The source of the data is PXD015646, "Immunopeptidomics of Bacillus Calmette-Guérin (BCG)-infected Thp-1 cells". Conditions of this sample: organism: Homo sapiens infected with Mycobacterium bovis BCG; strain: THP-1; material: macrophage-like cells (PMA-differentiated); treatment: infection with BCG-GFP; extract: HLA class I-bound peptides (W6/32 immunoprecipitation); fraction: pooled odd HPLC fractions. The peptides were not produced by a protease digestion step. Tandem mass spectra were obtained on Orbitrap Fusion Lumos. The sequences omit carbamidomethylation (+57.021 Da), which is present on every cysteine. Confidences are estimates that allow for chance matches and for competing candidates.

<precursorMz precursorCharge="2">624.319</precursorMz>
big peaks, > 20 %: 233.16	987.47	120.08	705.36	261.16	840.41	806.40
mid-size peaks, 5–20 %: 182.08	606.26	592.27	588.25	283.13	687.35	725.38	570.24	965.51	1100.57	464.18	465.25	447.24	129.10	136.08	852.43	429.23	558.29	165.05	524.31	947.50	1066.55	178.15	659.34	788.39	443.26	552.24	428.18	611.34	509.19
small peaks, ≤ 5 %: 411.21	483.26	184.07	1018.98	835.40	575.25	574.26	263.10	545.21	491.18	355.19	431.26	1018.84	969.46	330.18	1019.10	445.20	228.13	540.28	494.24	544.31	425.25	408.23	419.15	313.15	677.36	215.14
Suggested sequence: FLFDNSKITY
Confidence in the match: 99%
Competing matches: none close
Elemental formula: C60H86N12O17; Explained intensity: 61%; Bonds covered: 9 of 9; Source protein: Inhibitor of nuclear factor kappa-B kinase subunit beta (IKBKB, O14920); Observed mass: 1246.623 Da; Order not fixed by the main ion series: none
Peak labels: 182.08 [y1+] | 283.13 [y2+] | 524.31 [y4+] | 611.34 [y5+] | 725.38 [y6+] | 840.41 [y7+] | 987.47 [y8+] | 494.24 [y8++] | 1100.57 [y9+] | 261.16 [b2+] | 408.23 [b3+] | 852.43 [b7+] | 965.51 [b8+] | 483.26 [b8++] | 1066.55 [b9+] | 969.46 [y8-H2O+] | 835.40 [b7-NH3+] | 947.50 [b8-H2O+] | 233.16 [a2+] | 215.14 [int. IT] | 263.10 [int. FD] | 330.18 [int. NSK] | 443.26 [int. NSKI] | 445.20 [int. DNSK] | 464.18 [int. FDNS] | 120.08 [F immonium] | 136.08 [Y immonium]